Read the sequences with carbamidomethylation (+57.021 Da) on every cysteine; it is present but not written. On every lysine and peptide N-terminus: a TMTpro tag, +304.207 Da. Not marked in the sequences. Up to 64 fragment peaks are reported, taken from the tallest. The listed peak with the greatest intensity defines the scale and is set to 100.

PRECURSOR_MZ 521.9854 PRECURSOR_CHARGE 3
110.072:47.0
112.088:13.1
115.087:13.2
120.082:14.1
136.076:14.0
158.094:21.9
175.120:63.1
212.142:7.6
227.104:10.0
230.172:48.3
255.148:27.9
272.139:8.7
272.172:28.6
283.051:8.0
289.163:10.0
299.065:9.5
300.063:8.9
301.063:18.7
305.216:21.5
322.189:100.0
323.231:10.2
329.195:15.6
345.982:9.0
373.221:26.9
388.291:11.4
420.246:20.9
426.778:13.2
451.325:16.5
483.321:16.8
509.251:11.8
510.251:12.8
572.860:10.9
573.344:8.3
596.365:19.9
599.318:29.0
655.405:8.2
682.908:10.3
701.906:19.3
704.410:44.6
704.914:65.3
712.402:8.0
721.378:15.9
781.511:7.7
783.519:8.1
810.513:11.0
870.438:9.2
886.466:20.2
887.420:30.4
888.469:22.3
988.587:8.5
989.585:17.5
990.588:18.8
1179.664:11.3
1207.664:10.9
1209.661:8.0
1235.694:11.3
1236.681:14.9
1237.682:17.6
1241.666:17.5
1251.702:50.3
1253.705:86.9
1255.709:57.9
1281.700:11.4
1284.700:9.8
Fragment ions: 175.120 (y1), 272.172 (y2), 373.221 (y3), 599.318 (y5), 712.402 (y6), 572.860 (y7 2+), 420.246 (b1), 426.778 (b2 2+), 483.321 (b3 2+), 596.365 (b5 2+), 158.094 (y1-NH3), 255.148 (y2-NH3), 112.088 (immonium R-NH3), 305.216 (tag ion)
Best match: DKLPETPR 99%
PTMs: only the fixed ones; Molecular formula: C57[13C]14H120N14[15N]4O20; Error: +4.2 ppm; Explained intensity: 24%; Bond coverage: 6 of 7; Observed mass: 1562.934 Da; Order taken from the database: P4-E5

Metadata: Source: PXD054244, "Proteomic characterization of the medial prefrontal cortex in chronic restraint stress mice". The sample was sourced from Mus musculus. Chronic restraint stress was used to model depression in mice, and proteins of the medial prefrontal cortex were compared between stressed and control mice by TMT-labelled quantitative proteomics. Differential proteins were analysed for functional enrichment, pointing to synaptic function, autophagy and Wnt2b/beta-catenin signalling. Conditions of this sample: material: medial prefrontal cortex. Protease for the digest: trypsin. The data come from Orbitrap Fusion Lumos.